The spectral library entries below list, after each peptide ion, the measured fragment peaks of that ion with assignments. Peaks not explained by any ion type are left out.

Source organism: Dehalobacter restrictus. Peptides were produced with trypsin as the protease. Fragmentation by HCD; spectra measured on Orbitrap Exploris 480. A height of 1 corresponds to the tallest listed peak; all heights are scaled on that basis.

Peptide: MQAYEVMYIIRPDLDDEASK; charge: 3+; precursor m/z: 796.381
• 129.102 / 0.24 [y1-H2O+]
• 130.086 / 0.13 [y1-NH3+]
• 136.076 / 0.27 [imm(Y)]
• 147.113 / 0.25 [y1+]
• 172.108 / 0.05 [int QA-CO]
• 200.103 / 0.10 [int QA]
• 201.123 / 0.06 [int EV-CO]
• 207.113 / 0.18 [int AY-CO]
• 216.135 / 0.08 [y2-H2O+]
• 229.119 / 0.07 [int EV]
• 232.111 / 0.06 [a2+]
• 234.145 / 0.43 [y2+]
• 235.108 / 0.19 [int AY]
• 243.080 / 0.29 [b2-NH3+]
• 260.107 / 1.00 [b2+]
• 293.113 / 0.21 [int YE]
• 305.182 / 0.24 [y3+]
• 314.117 / 0.07 [b3-NH3+]
• 331.143 / 0.51 [b3+]
• 346.140 / 0.05 [int AYE-H2O]
• 364.150 / 0.28 [int AYE]
• 392.181 / 0.10 [int YEV]
• 416.213 / 0.06 [y4-H2O+]
• 434.224 / 0.20 [y4+]
• 463.219 / 0.11 [int AYEV]
• 549.251 / 0.19 [y5+]
• 629.817 / 0.05 [y11++]
• 686.357 / 0.10 [y12++]
• 767.890 / 0.20 [y13++]
• 777.362 / 0.13 [y7+]
• 833.410 / 0.32 [y14++]
• 882.945 / 0.35 [y15++]
• 938.464 / 0.08 [y16-H2O++]
• 947.466 / 0.36 [y16++]
• 989.440 / 0.20 [y9+]
• 1028.998 / 0.37 [y17++]
• 1064.516 / 0.61 [y18++]
• 1120.033 / 0.13 [y19-NH3++]
• 1128.541 / 0.05 [y19++]
• 1145.543 / 0.11 [y10+]
• 1258.629 / 0.16 [y11+]
• 1371.710 / 0.12 [y12+]
• 1534.774 / 0.15 [y13+]
• 1665.815 / 0.12 [y14+]
Estimated confidence: near certain

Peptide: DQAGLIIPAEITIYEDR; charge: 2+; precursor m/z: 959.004
• 175.119 / 0.08 [y1+]
• 227.067 / 0.02 [b2-NH3+]
• 227.175 / 0.02 [int LI]
• 242.150 / 0.06 [int AGL]
• 244.093 / 0.14 [b2+]
• 284.197 / 0.03 [int GLI]
• 290.146 / 0.03 [y2+]
• 298.140 / 0.02 [int PAE]
• 315.130 / 0.06 [b3+]
• 355.125 / 0.07 [b4-NH3+]
• 355.234 / 0.06 [int AGLI]
• 370.208 / 0.02 [int QAGL]
• 372.151 / 0.16 [b4+]
• 411.224 / 0.02 [int IPAE]
• 457.240 / 0.10 [a5+]
• 467.225 / 0.04 [b5-H2O+]
• 468.207 / 0.07 [b5-NH3+]
• 485.235 / 0.24 [b5+]
• 570.324 / 0.05 [a6+]
• 580.308 / 0.04 [b6-H2O+]
• 581.292 / 0.04 [b6-NH3+]
• 582.249 / 0.04 [y4+]
• 598.319 / 0.13 [b6+]
• 603.804 / 0.01 [y10++]
• 625.356 / 0.01 [int PAEITI]
• 693.392 / 0.02 [b7-H2O+]
• 695.328 / 0.01 [y5+]
• 711.403 / 0.02 [b7+]
• 796.382 / 0.03 [y6+]
• 909.467 / 0.04 [y7+]
• 1038.509 / 0.02 [y8+]
• 1109.544 / 0.02 [y9+]
• 1188.588 / 0.02 [y10-H2O+]
• 1189.582 / 0.02 [y10-NH3+]
• 1206.598 / 1.00 [y10+]
• 1319.683 / 0.34 [y11+]
• 1432.766 / 0.20 [y12+]
• 1545.850 / 0.02 [y13+]
• 1602.874 / 0.04 [y14+]
• 1673.908 / 0.02 [y15+]
Estimated confidence: near certain

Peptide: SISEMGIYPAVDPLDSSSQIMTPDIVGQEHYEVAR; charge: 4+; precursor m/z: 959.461
• 136.076 / 0.18 [imm(Y)]
• 158.092 / 0.17 [y1-NH3+]
• 169.097 / 0.15 [int PA]
• 173.128 / 0.22 [a2+]
• 175.119 / 0.15 [y1+]
• 183.149 / 0.15 [int PL-CO]
• 186.087 / 0.27 [int GQ]
• 201.123 / 0.18 [b2+]
• 211.144 / 0.11 [int PL]
• 213.087 / 0.23 [int DP]
• 216.098 / 0.14 [int SQ]
• 242.150 / 0.13 [int QI]
• 268.166 / 0.11 [int PAV]
• 326.171 / 0.51 [int DPL]
• 383.193 / 0.39 [int PAVD]
• 399.187 / 0.14 [b4-H2O+]
• 417.198 / 0.13 [b4+]
• 441.199 / 0.10 [int DPLD]
• 474.268 / 0.11 [y4+]
• 544.760 / 0.12 [y9++]
• 587.249 / 0.37 [b6-H2O+]
• 594.293 / 0.10 [y10++]
• 605.257 / 0.12 [b6+]
• 637.332 / 0.14 [y5+]
• 650.836 / 0.14 [y11++]
• 700.331 / 0.22 [b7-H2O+]
• 708.354 / 0.23 [y12++]
• 718.345 / 0.15 [b7+]
• 756.875 / 1.00 [y13++]
• 774.390 / 0.22 [y6+]
• 807.399 / 0.36 [y14++]
• 863.396 / 0.13 [b8-H2O+]
• 864.409 / 0.16 [y15-NH3++]
• 872.919 / 0.38 [y15++]
• 881.407 / 0.13 [b8+]
• 903.431 / 0.16 [y7+]
• 929.462 / 0.17 [y16++]
• 985.480 / 0.12 [y27+++]
• 1014.471 / 0.11 [y8-NH3+]
• 1031.489 / 0.12 [y8+]
• 1088.511 / 0.75 [y9+]
• 1187.580 / 0.41 [y10+]
• 1286.623 / 0.12 [y23++]
• 1300.663 / 0.12 [y11+]
• 1512.743 / 0.61 [y13+]
• 1613.792 / 0.14 [y14+]
Estimated confidence: near certain

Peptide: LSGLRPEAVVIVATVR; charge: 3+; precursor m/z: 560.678
• 143.118 / 0.11 [int GL-CO]
• 171.113 / 0.06 [int GL]
• 173.128 / 0.18 [a2+]
• 175.119 / 0.29 [y1+]
• 185.165 / 0.25 [int VI-CO]
• 201.124 / 0.15 [b2+]
• 213.160 / 0.14 [int VI]
• 257.162 / 0.07 [y2-NH3+]
• 358.209 / 0.06 [y3-NH3+]
• 375.235 / 0.18 [y3+]
• 412.735 / 0.09 [b8++]
• 446.272 / 0.72 [y4+]
• 462.271 / 0.08 [b9++]
• 527.330 / 0.07 [b5+]
• 545.341 / 1.00 [y5+]
• 658.424 / 0.78 [y6+]
• 740.454 / 0.32 [y14++]
• 753.426 / 0.11 [b7+]
• 757.493 / 0.30 [y7+]
• 783.970 / 0.53 [y15++]
• 796.468 / 0.07 [a8+]
• 824.462 / 0.46 [b8+]
• 895.536 / 0.29 [a9+]
• 923.531 / 0.77 [b9+]
• 994.606 / 0.21 [a10+]
• 1022.600 / 0.57 [b10+]
• 1107.691 / 0.07 [a11+]
• 1135.682 / 0.11 [b11+]
• 1153.699 / 0.06 [y11+]
Estimated confidence: near certain